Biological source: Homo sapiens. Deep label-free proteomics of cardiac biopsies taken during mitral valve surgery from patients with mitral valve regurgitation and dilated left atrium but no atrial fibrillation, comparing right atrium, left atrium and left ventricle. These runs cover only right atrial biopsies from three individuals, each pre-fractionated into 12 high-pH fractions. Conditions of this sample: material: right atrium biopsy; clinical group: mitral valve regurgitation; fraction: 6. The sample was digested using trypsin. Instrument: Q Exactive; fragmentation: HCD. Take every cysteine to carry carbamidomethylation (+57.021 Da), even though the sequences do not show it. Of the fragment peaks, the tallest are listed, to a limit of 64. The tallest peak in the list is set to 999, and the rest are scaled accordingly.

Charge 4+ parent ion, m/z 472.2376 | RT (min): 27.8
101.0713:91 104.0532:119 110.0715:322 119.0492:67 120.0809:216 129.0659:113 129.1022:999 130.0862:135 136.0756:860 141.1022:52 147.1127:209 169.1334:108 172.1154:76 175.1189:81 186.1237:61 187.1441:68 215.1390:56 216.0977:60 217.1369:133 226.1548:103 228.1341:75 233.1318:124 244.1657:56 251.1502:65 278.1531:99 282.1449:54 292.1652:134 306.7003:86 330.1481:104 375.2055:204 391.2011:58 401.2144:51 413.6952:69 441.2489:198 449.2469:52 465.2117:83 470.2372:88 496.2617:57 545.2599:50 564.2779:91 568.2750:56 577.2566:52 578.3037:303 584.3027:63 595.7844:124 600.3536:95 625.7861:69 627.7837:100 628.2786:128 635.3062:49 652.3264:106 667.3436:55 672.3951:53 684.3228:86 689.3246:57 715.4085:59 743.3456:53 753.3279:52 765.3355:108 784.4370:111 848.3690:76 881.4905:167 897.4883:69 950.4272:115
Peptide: AGVYKLTGAIM[Oxidation]HYGNM[Oxidation]K (99%)
PTMs: oxidation on M11 and oxidation on M16
Formula: C83H132N22O24S2
Theoretical neutral mass: 1884.9226 Da
Error: -0.7 ppm
Matched intensity: 52%
Bonds covered: 10 of 16
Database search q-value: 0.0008
Protein's organism: Homo sapiens
Order not fixed by the main ion series: A1-G2, G8-M11, G14-M16
Assigned peaks: 101.07 (a2), 104.05 (imm. M), 110.07 (imm. H), 129.07 (b2), 129.10 (y1-H2O), 130.09 (y1-NH3), 136.08 (imm. Y), 147.11 (y1), 228.13 (b3), 391.20 (b4), 401.21 (y4-CH4SO), 465.21 (y4), 545.26 (y10-CH4SO^2), 564.28 (y5-CH4SO), 577.26 (y10^2), 595.78 (y11-CH4SO^2), 627.78 (y11^2), 628.28 (y5), 652.33 (y12-CH4SO^2), 684.32 (y12^2), 715.41 (b7-H2O), 765.34 (y6), 848.37 (y7-CH4SO)